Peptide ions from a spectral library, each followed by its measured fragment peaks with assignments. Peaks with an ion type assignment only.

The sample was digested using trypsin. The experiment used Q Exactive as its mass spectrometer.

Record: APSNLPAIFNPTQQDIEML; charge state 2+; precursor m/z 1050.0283
132.1020 31 y1
169.0969 31 b2
263.1424 38 y2
281.1240 13 internal PSN-H2O
282.1816 26 internal LPA
299.1353 43 internal PSN
309.1554 25 internal PTQ-H2O
327.1660 31 internal PTQ
357.1758 18 internal QDI
358.1631 18 internal DIE
370.1718 39 b4
372.1495 19 internal QQD
412.2181 57 internal PSNL
455.2593 45 a5
466.2292 32 b5-NH3
483.2548 86 b5
486.2200 12 internal QDIE
543.2906 28 internal PAIFN
570.2514 100 internal PTQQD
580.3082 16 b6
651.3441 24 b7
736.4395 16 a8
747.4052 15 b8-NH3
764.4314 39 b8
911.5052 20 b9
1008.5154 16 b10-NH3
1025.5391 33 b10
P(correct): 99%

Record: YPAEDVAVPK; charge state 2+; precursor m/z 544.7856
129.1023 59 y1-H2O
130.0864 9 y1-NH3
136.0757 71 immonium Y
147.1127 20 y1
226.1549 27 y2-H2O
233.1285 16 a2
244.1655 100 y2
261.1230 10 b2
286.1393 12 internal DVA
298.1396 20 internal PAE
316.1122 6 internal AED
343.2333 6 y3
385.2093 4 internal DVAV
413.1664 39 internal PAED
415.1814 13 internal AEDV
463.2536 13 y9++
512.2360 12 internal PAEDV
583.2723 28 internal PAEDVA
757.4096 9 y7
828.4489 14 y8
P(correct): 99%

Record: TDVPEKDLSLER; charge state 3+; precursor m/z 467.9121
158.0923 8 y1-NH3
169.1332 8 internal VP-CO
173.1290 8 internal LS-CO
175.1188 66 y1
189.0870 52 a2
197.1281 7 internal VP
199.0716 7 b2-H2O
199.1076 61 internal PE-CO
201.1234 20 internal LS
217.0819 100 b2
227.1018 43 internal PE
244.1295 9 y4-NH3++
304.1602 14 y2
316.1497 7 b3
355.1972 8 internal PEK
417.2452 20 y3
430.7466 11 y7++
470.2238 14 internal PEKD
486.2634 8 y4-H2O
504.2777 48 y4
543.7927 30 y9++
617.3615 70 y5
732.3889 66 y6
860.4824 55 y7
989.5259 35 y8
1086.5785 8 y9
P(correct): 99%